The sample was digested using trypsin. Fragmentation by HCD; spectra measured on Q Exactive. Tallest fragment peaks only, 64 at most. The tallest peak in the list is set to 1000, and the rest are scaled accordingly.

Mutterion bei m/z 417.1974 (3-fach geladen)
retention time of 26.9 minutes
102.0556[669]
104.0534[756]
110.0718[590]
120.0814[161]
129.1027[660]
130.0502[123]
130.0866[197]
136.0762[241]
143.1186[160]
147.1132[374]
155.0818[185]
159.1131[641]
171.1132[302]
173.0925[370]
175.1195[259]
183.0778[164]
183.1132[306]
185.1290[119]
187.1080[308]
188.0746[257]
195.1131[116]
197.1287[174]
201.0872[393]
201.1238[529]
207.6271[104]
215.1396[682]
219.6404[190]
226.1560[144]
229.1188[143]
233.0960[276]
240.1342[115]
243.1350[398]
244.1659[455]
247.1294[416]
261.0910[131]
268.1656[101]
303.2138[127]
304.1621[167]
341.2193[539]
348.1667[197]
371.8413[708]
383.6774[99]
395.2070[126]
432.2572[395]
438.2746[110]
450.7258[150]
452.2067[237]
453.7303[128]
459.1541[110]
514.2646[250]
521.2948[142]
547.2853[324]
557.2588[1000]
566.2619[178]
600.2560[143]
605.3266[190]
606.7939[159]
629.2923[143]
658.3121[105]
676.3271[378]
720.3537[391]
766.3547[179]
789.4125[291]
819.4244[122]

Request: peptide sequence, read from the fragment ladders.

Precursor m/z 417.1974 at 3+ works out to 1248.570 Da neutral mass.

y ladder (C-terminus first), start = water + proton (19.018):
y1 147.1132: +128.0954 = K
y2 303.2138: +156.1006 = R
y3 432.2572: +129.0434 = E
y4 547.2853: +115.0281 = D
y5 676.3271: +129.0418 = E
y6 789.4125: +113.0854 = L/I
MH+ - last y ion: 460.17 = residues left unassigned

Together the steps give [460.17]LEDERK, with each open stretch written as its mass. I and L are not distinguished.

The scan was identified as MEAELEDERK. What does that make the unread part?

460.17 = MEAE (calculated 460.163)
Total: 1248.566 Da calculated, 1248.570 Da from the precursor.

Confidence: 99%
Identified fragments: 147.1132 [y1]; 303.2138 [y2]; 432.2572 [y3]; 547.2853 [y4]; 676.3271 [y5]; 789.4125 [y6]; 395.2070 [y6++]; 261.0910 [b2]; 129.1027 [y1-H2O]; 130.0866 [y1-NH3]; 207.6271 [y3-H2O++]; 658.3121 [y5-H2O]; 450.7258 [y7-H2O++]; 233.0960 [a2]; 102.0556 [imm(E)]; 104.0534 [imm(M)]